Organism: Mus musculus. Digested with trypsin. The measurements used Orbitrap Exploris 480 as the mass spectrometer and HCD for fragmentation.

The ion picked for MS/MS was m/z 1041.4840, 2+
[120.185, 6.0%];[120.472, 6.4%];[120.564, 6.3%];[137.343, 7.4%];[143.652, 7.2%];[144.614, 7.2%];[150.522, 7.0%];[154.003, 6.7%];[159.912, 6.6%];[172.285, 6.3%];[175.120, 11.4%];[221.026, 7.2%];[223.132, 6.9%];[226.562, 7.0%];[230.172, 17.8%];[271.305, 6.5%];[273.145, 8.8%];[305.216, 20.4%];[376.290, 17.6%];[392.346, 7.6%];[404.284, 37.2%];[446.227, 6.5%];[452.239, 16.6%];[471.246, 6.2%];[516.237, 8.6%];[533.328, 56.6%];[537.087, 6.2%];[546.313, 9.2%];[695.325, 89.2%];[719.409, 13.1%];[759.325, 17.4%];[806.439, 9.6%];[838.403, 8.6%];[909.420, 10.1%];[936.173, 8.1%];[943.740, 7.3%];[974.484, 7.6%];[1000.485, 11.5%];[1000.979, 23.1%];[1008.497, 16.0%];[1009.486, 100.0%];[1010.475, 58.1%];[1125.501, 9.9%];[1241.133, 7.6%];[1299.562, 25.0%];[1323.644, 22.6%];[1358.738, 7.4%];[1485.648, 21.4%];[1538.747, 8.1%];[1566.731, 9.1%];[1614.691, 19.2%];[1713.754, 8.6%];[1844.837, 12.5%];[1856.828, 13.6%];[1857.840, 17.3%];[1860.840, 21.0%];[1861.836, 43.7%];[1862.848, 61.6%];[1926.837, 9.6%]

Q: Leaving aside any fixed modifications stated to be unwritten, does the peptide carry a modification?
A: Yes (a TMTpro tag on the N-terminus and oxidation on M13).

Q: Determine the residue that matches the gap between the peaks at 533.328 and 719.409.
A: Gap of 186.081 observed, consistent with residue mass 186.079 for tryptophan (W).

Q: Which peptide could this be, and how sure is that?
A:
1. [+304.2071]-VEWSSDTVDNEHM[+15.9949]GR (prob. 0.99)

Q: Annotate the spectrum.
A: y1 (175.120), cleaved tag (305.216), a1 (376.290), b1 (404.284), y4-CH4SO (452.239), y4 (516.237), b2 (533.328), y6-CH4SO (695.325), b3 (719.409), y6 (759.325), b4 (806.439), y8-CH4SO (909.420), b6 (1008.497), p-CH4SO^2+ (1009.486), y9-CH4SO (1010.475), y10-CH4SO (1125.501), y12-CH4SO (1299.562), b9 (1323.644), y13-CH4SO (1485.648), b11 (1566.731), y14-CH4SO (1614.691)